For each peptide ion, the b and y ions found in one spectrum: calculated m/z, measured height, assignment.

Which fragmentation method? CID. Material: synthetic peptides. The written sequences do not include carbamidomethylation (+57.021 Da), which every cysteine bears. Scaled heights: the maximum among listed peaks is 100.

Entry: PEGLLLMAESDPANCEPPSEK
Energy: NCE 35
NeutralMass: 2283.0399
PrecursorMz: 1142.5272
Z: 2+
Mz: [363.187, 397.208, 460.240, 510.292, 557.293, 623.376, 665.783, 686.336, 754.417, 765.822, 825.454, 846.366, 944.427, 954.496, 960.409, 1029.479, 1031.446, 1041.529, 1128.499, 1156.555, 1243.526, 1324.645, 1330.558, 1438.688, 1459.601, 1530.638, 1598.719, 1661.678, 1727.761, 1774.762, 1824.814, 1887.846]
rel_int: [2, 3, 3, 13, 59, 20, 1, 6, 17, 3, 10, 7, 2, 23, 14, 3, 5, 17, 100, 40, 23, 6, 34, 7, 23, 41, 4, 28, 47, 12, 3, 3]
label: ["y3", "b4", "y4", "b5", "y5", "b6", "y12++", "y6", "b7", "y14++", "b8", "y7", "y17++", "b9", "y8", "y19++", "y9", "b10", "y10", "b11", "y11", "b13", "y12", "b14", "y13", "y14", "b15", "y15", "b16", "y16", "b17", "y17"]

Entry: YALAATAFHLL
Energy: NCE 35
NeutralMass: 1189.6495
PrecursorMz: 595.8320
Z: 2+
Mz: [235.108, 245.186, 348.192, 351.203, 382.245, 386.721, 419.229, 422.240, 473.743, 478.782, 490.266, 514.300, 529.313, 530.285, 600.350, 662.351, 701.398, 772.435, 809.419, 843.472, 946.478, 956.556, 1027.594, 1059.562]
rel_int: [23, 9, 25, 2, 22, 4, 21, 4, 38, 34, 51, 16, 71, 100, 5, 21, 78, 78, 14, 59, 22, 33, 3, 7]
label: ["b2", "y2", "b3", "y6++", "y3", "y7++", "b4", "y8++", "b9++", "y9++", "b5", "y10++", "y4", "b10++", "y5", "b7", "y6", "y7", "b8", "y8", "b9", "y9", "y10", "b10"]

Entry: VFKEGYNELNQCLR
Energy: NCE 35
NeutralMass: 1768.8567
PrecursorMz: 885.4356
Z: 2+
Mz: [288.203, 375.239, 448.234, 504.282, 561.303, 576.292, 690.335, 698.320, 724.366, 762.367, 803.419, 835.901, 838.409, 932.462, 967.452, 1046.505, 1080.536, 1194.579, 1209.568, 1266.590, 1322.638, 1395.632, 1482.668, 1523.727, 1595.752]
rel_int: [2, 4, 11, 19, 3, 16, 36, 1, 11, 100, 34, 29, 7, 26, 7, 46, 9, 6, 17, 66, 5, 45, 1, 5, 4]
label: ["y2", "b3", "y3", "b4", "b5", "y4", "y5", "y11++", "b6", "y12++", "y6", "y13++", "b7", "y7", "b8", "y8", "b9", "b10", "y9", "y10", "b11", "y11", "b12", "y12", "b13"]

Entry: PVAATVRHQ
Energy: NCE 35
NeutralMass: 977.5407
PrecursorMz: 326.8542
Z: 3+
Mz: [147.076, 197.128, 268.166, 284.135, 320.680, 339.203, 348.214, 356.198, 391.717, 416.743, 440.236, 441.251, 539.305, 640.353, 695.420]
rel_int: [14, 13, 2, 7, 15, 2, 4, 8, 100, 35, 8, 40, 3, 3, 2]
label: ["y1", "b2", "b3", "y2", "y5++", "b4", "b7++", "y6++", "y7++", "b8++", "y3", "y8++", "y4", "y5", "b7"]

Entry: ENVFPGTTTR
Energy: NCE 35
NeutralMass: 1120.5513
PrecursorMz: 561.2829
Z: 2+
Mz: [244.093, 276.167, 316.672, 343.161, 377.214, 390.206, 478.262, 490.230, 496.762, 535.283, 632.336, 779.405, 878.473]
rel_int: [5, 1, 2, 10, 4, 6, 1, 14, 1, 6, 100, 21, 5]
label: ["b2", "y2", "y6++", "b3", "y3", "y7++", "y4", "b4", "y9++", "y5", "y6", "y7", "y8"]

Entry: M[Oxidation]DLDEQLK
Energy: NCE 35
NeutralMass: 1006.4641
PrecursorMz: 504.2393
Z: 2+
Mz: [147.113, 259.153, 260.197, 263.070, 316.666, 373.208, 376.154, 388.255, 430.722, 491.181, 517.298, 620.223, 632.325, 745.409, 748.282, 860.436, 861.366]
rel_int: [5, 1, 15, 52, 3, 11, 47, 13, 4, 20, 24, 8, 100, 93, 8, 28, 25]
label: ["y1", "y4++", "y2", "b2", "y5++", "y6++", "b3", "y3", "y7++", "b4", "y4", "b5", "y5", "y6", "b6", "y7", "b7"]

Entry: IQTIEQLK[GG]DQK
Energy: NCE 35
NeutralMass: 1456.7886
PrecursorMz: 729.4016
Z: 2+
Mz: [242.150, 275.171, 343.198, 373.214, 390.198, 437.243, 456.282, 501.764, 558.306, 585.324, 608.830, 632.336, 656.349, 672.859, 713.383, 745.420, 826.467, 873.479, 1002.521, 1068.605, 1115.605, 1183.632, 1216.653, 1311.690]
rel_int: [23, 23, 18, 4, 38, 1, 7, 4, 3, 11, 35, 56, 5, 41, 11, 32, 19, 37, 85, 39, 36, 43, 100, 14]
label: ["b2", "y2", "b3", "y5++", "y3", "y6++", "b4", "y7++", "y8++", "b5", "y9++", "y4", "b10++", "y10++", "b6", "y5", "b7", "y6", "y7", "b8", "y8", "b9", "y9", "b10"]

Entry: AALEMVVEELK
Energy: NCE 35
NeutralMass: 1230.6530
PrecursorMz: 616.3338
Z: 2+
Mz: [256.166, 260.197, 358.713, 385.208, 389.239, 424.233, 488.755, 516.249, 518.282, 545.297, 580.815, 714.385, 716.419, 843.428, 847.459, 972.471, 976.502, 1085.555, 1089.586]
rel_int: [13, 15, 4, 27, 31, 4, 1, 39, 65, 100, 16, 60, 63, 31, 76, 20, 55, 40, 24]
label: ["b3", "y2", "y6++", "b4", "y3", "y7++", "y8++", "b5", "y4", "y9++", "y10++", "b7", "y6", "b8", "y7", "b9", "y8", "b10", "y9"]

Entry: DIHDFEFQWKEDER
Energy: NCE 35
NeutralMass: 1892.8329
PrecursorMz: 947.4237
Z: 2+
Mz: [304.162, 366.177, 419.188, 481.204, 548.231, 628.273, 676.326, 707.325, 757.315, 764.839, 833.368, 860.368, 862.405, 889.910, 904.384, 990.464, 1032.442, 1137.532, 1218.521, 1266.575, 1346.616, 1413.643, 1475.659, 1528.670, 1590.686, 1719.729]
rel_int: [32, 13, 7, 21, 11, 11, 20, 4, 21, 5, 100, 2, 30, 31, 14, 17, 18, 37, 15, 22, 8, 38, 7, 23, 43, 4]
label: ["y2", "b3", "y3", "b4", "y4", "b5", "y5", "y10++", "b6", "y11++", "y12++", "b13++", "y6", "y13++", "b7", "y7", "b8", "y8", "b9", "y9", "b10", "y10", "b11", "y11", "b12", "b13"]

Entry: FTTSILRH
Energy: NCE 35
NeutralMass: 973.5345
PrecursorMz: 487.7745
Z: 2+
Mz: [156.077, 249.123, 269.677, 312.178, 313.193, 350.171, 363.716, 410.240, 414.240, 425.262, 437.203, 538.346, 550.287, 625.378, 663.371, 726.426, 819.472, 827.473]
rel_int: [24, 27, 3, 23, 8, 6, 69, 6, 45, 80, 6, 35, 4, 56, 3, 100, 57, 11]
label: ["y1", "b2", "y4++", "y2", "y5++", "b3", "y6++", "b7++", "y7++", "y3", "b4", "y4", "b5", "y5", "b6", "y6", "b7", "y7"]

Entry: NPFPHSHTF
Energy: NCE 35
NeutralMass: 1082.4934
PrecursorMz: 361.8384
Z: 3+
Mz: [166.086, 212.103, 246.116, 267.134, 297.145, 314.646, 340.661, 409.191, 436.706, 459.714, 485.233, 491.225, 725.337]
rel_int: [20, 5, 2, 7, 3, 7, 2, 9, 30, 23, 100, 10, 5]
label: ["y1", "b2", "y4++", "y2", "b5++", "y5++", "b6++", "b7++", "y7++", "b8++", "y8++", "y4", "y6"]

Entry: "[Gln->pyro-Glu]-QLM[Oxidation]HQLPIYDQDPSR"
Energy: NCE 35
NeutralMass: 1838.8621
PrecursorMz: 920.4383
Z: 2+
Mz: [359.204, 474.231, 509.218, 545.762, 602.289, 637.276, 717.316, 734.863, 750.360, 808.380, 880.380, 960.497, 993.464, 1090.516, 1123.560, 1203.600, 1238.587, 1331.659, 1366.646, 1481.673]
rel_int: [27, 1, 6, 1, 15, 34, 8, 8, 40, 2, 23, 6, 2, 100, 4, 30, 12, 7, 1, 21]
label: ["y3", "y4", "b4", "y9++", "y5", "b5", "y6", "y12++", "b6", "y13++", "y7", "b8", "y8", "y9", "b9", "y10", "b10", "y11", "b11", "b12"]

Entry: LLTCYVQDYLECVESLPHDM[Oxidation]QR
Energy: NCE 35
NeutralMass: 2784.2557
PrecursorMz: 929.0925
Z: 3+
Mz: [328.223, 351.653, 400.179, 450.213, 456.721, 488.254, 500.237, 564.759, 565.240, 614.293, 651.317, 694.308, 702.299, 750.385, 758.830, 799.352, 815.372, 878.444, 896.903, 912.436, 954.417, 993.471, 999.468, 1018.446, 1067.980, 1111.019, 1128.510, 1149.512, 1156.534, 1168.532, 1227.579, 1229.527, 1242.050, 1269.618, 1280.051, 1306.079, 1336.593, 1387.609, 1398.661, 1516.652, 1558.692]
rel_int: [2, 2, 12, 4, 2, 3, 6, 3, 7, 3, 7, 13, 4, 15, 19, 70, 27, 10, 37, 11, 45, 5, 10, 84, 100, 2, 7, 92, 4, 2, 2, 55, 1, 4, 87, 1, 4, 2, 4, 2, 2]
label: ["b3", "y5++", "y6++", "y3", "y7++", "b4", "y8++", "y9++", "y4", "y10++", "b5", "y11++", "y5", "b6", "y12++", "y6", "y13++", "b7", "y14++", "y7", "y15++", "b8", "y8", "y16++", "y17++", "b18++", "y9", "y18++", "b9", "b19++", "y10", "y19++", "b20++", "b10", "y20++", "b21++", "y21++", "y11", "b11", "y12", "b12"]

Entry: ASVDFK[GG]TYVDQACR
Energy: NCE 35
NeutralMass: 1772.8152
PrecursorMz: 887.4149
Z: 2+
Mz: [335.150, 373.172, 406.187, 520.240, 534.245, 627.798, 649.272, 701.333, 748.341, 758.846, 762.378, 808.380, 851.896, 863.426, 911.404, 1012.452, 1026.489, 1125.557, 1240.584, 1254.590, 1368.643, 1401.658, 1439.680, 1516.685, 1599.711]
rel_int: [7, 4, 12, 5, 41, 7, 72, 28, 42, 24, 32, 19, 5, 15, 54, 100, 13, 27, 18, 30, 6, 7, 5, 5, 5]
label: ["y2", "b4", "y3", "b5", "y4", "y9++", "y5", "y10++", "y6", "y11++", "b6", "y12++", "y13++", "b7", "y7", "y8", "b8", "b9", "b10", "y9", "b11", "y10", "b12", "y11", "b13"]